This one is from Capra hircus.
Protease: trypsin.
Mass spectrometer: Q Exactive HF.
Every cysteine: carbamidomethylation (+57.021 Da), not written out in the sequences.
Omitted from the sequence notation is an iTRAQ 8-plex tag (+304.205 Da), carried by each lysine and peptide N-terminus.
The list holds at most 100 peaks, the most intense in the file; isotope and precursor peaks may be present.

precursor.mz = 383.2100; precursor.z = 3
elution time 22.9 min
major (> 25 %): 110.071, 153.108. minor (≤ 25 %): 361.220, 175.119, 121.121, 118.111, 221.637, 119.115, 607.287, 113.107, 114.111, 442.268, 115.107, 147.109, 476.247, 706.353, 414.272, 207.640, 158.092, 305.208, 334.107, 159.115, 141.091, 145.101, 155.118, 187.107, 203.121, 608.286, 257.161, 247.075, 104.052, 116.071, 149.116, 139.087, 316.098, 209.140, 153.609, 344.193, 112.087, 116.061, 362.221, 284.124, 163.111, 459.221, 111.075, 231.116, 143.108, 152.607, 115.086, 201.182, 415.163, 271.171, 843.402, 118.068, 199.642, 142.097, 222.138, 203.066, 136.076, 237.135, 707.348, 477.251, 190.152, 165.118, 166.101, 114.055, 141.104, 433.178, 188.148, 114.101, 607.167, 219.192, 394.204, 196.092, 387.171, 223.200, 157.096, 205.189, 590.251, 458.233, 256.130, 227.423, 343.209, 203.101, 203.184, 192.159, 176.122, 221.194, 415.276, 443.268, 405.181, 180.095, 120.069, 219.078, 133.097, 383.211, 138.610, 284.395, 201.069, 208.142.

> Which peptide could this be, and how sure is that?
HVMDSVR, 0.95

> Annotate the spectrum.
imm(M): 104.052
imm(H): 110.071
imm(H) 13C: 111.075
imm(R-NH3): 112.087
reporter: 113.107
reporter: 114.101
reporter: 114.111
reporter: 115.107
reporter: 118.111
reporter: 119.115
reporter: 121.121
y1-NH3+: 158.092
y1+: 175.119
y1+ 13C: 176.122
int(SV): 187.107
int(DS): 203.066
y5+++: 203.101
int(VM-CO): 203.121
int(MD-CO): 219.078
b1++: 221.637
b1++ 13C: 222.138
int(VM): 231.116
int(MD): 247.075
y2-NH3+: 257.161
b2++: 271.171
int(MDS-H2O): 316.098
int(MDS): 334.107
y3-H2O+: 343.209
y3-NH3+: 344.193
y3+: 361.220
y3+ 13C: 362.221
parent+++: 383.211
b4++: 394.204
a1+: 414.272
a1+ 13C: 415.276
b1+: 442.268
b1+ 13C: 443.268
y4-H2O+: 458.233
y4-NH3+: 459.221
y4+: 476.247
y4+ 13C: 477.251
y5-NH3+: 590.251
y5+: 607.287
y5+ 13C: 608.286
y6+: 706.353